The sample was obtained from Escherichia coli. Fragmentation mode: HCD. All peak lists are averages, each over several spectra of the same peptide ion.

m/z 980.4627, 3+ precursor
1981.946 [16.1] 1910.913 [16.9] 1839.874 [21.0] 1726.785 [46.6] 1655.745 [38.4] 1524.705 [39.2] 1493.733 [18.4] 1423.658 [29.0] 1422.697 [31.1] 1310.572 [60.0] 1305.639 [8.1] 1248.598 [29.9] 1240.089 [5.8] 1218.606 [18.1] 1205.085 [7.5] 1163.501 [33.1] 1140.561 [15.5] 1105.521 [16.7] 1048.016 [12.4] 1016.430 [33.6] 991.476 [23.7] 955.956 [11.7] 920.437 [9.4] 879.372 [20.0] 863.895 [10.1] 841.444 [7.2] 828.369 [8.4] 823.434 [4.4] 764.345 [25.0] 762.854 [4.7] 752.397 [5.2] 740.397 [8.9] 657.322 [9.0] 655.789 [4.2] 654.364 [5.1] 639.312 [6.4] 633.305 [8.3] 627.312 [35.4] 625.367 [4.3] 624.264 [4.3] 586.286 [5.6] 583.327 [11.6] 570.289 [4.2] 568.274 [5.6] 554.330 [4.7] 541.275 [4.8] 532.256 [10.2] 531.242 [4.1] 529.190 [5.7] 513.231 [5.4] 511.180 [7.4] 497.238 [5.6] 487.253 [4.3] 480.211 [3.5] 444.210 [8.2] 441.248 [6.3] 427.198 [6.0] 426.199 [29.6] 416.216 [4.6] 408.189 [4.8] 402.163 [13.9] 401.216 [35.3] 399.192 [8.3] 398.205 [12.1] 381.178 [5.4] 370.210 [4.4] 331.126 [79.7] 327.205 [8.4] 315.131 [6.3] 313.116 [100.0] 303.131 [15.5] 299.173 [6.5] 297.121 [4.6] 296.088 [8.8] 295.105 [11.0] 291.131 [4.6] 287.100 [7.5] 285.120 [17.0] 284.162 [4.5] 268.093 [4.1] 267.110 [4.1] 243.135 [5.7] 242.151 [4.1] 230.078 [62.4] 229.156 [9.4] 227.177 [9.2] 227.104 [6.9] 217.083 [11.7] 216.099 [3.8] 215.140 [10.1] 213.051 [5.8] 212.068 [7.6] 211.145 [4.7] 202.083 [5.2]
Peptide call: DNTISEGQIAALAMTIFFHDMTMPER [confident]
Modifications: none
Elemental formula: C127H199N33O41S3
Theoretical neutral mass: 2938.3663 Da
Share of listed intensity explained: 73%
Cleavages seen: 21 of 25
From protein: Thymidine phosphorylase (deoA, P07650)
Position in protein: 31-56
Taxon: Escherichia coli
Peak annotations: 401.216: y(3), 532.256: y(4), 633.305: y(5), 764.345: y(6), 879.372: y(7), 1016.430: y(8), 1163.501: y(9), 1310.572: y(10), 655.789: y(10) 2+, 1423.658: y(11), 1524.705: y(12), 762.854: y(12) 2+, 1655.745: y(13), 828.369: y(13) 2+, 1726.785: y(14), 863.895: y(14) 2+, 1839.874: y(15), 920.437: y(15) 2+, 1910.913: y(16), 955.956: y(16) 2+, 1981.946: y(17), 991.476: y(17) 2+, 1048.016: y(18) 2+, 1140.561: y(20) 2+, 1205.085: y(21) 2+, 1248.598: y(22) 2+, 230.078: b(2), 331.126: b(3), 444.210: b(4), 531.242: b(5), 1240.089: y(22)-NH3 2+, 212.068: b(2)-H2O, 213.051: b(2)-NH3, 313.116: b(3)-H2O, 426.199: b(4)-H2O, 513.231: b(5)-H2O, 202.083: a(2), 303.131: a(3), 416.216: a(4), 215.140: int TI, 216.099: int NT, 217.083: int SE, 227.104: int PE, 242.151: int QI, 297.121: int EGQ-H2O, 299.173: int GQI, 315.131: int EGQ, 327.205: int AALA, 370.210: int GQIA, 402.163: int SEGQ, 427.198: b(4)-H2O iso1